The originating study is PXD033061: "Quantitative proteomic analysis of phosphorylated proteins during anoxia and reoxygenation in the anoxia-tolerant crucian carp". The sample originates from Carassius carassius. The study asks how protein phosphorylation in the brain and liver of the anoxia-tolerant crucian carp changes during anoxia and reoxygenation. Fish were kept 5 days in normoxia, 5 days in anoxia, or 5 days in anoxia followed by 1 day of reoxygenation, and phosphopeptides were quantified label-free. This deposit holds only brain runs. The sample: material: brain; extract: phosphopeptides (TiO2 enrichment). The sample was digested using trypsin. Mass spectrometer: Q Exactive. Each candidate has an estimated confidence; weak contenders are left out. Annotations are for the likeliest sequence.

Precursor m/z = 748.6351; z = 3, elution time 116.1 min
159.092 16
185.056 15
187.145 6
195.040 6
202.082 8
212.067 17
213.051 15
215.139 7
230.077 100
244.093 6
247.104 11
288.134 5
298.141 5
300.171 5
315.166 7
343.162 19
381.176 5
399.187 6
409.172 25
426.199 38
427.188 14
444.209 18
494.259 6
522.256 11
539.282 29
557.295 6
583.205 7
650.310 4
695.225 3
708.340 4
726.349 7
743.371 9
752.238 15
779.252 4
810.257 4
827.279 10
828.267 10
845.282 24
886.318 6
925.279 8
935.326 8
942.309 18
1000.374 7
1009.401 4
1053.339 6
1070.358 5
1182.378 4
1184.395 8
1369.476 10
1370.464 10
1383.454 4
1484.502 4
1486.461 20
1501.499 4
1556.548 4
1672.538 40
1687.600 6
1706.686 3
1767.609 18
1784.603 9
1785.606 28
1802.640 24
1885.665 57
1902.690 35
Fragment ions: 247.104 (y2 +NN), 583.205 (y6), 827.279 (y8 +DE), 942.309 (y9 +D), 1070.358 (y10 +Q), 1501.499 (y14), 1687.600 (y15 +W), 230.077 (b2 +DN), 343.162 (b3 +L), 444.209 (b4 +T), 557.295 (b5 +L), 743.371 (b6 +W), 695.225 (y7-NH3), 810.257 (y8-NH3), 925.279 (y9-NH3), 1053.339 (y10-NH3), 1383.454 (y13-NH3), 1484.502 (y14-NH3), 212.067 (b2-H2O), 213.051 (b2-NH3), 426.199 (b4-H2O), 427.188 (b4-NH3), 539.282 (b5-H2O), 726.349 (b6-NH3), 202.082 (a2), 315.166 (a3), 187.145 (internal LT-CO), 215.139 (internal LT), 244.093 (internal DQ), 288.134 (internal WT), 300.171 (internal LW), 159.092 (W immonium)
Matches:
1) DNLTLWTSDQQDDEGGEANN with a sodium ion in place of a proton (+21.982 Da); the site is not settled	90%
From protein: 14-3-3 protein gamma-1-like (LOC113068051, A0A6P6MJ19)
Observed mass: 2242.883 Da